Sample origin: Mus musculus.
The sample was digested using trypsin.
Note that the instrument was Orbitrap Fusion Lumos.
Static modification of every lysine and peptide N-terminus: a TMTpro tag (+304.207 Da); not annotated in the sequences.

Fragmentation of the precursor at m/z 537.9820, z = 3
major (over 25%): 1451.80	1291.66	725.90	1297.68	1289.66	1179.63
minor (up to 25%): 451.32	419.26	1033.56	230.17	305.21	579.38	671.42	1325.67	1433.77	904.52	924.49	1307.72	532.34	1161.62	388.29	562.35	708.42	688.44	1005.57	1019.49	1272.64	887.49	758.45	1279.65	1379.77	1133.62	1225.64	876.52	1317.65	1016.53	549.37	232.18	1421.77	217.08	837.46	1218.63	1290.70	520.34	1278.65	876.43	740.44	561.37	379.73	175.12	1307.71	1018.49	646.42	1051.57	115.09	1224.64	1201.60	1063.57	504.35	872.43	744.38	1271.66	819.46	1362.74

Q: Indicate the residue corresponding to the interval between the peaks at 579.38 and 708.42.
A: Delta = 129.04; match: glutamate (E) (residue mass 129.04).

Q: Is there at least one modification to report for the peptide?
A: No modification to report.

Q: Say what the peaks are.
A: 451.32 (y1 +K), 579.38 (y2 +Q), 708.42 (y3 +E), 837.46 (y4 +E), 924.49 (y5 +S), 419.26 (b1 +N), 532.34 (b2 +L), 688.44 (b3 +R), 904.52 (b5 +SE), 1033.56 (b6 +E), 1161.62 (b7 +Q), 561.37 (y2-H2O), 562.35 (y2-NH3), 819.46 (y4-H2O), 1063.57 (y6-NH3), 671.42 (b3-NH3), 758.45 (b4-NH3), 379.73 (b4-NH3²⁺), 887.49 (b5-NH3), 1016.53 (b6-NH3), 504.35 (a2), 876.52 (a5), 1005.57 (a6), 1133.62 (a7), 305.21 (intact tag)

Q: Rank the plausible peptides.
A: NLRSEEQK, 99%

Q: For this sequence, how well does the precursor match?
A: theoretical_mz=537.9818; error=+0.3 ppm.

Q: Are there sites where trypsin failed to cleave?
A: Total missed: 1 (after R3).

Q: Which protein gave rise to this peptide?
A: Protein LYRIC (Mtdh, Q80WJ7), residues 107 to 114.

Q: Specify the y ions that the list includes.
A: y1, y2, y3, y4 and y5.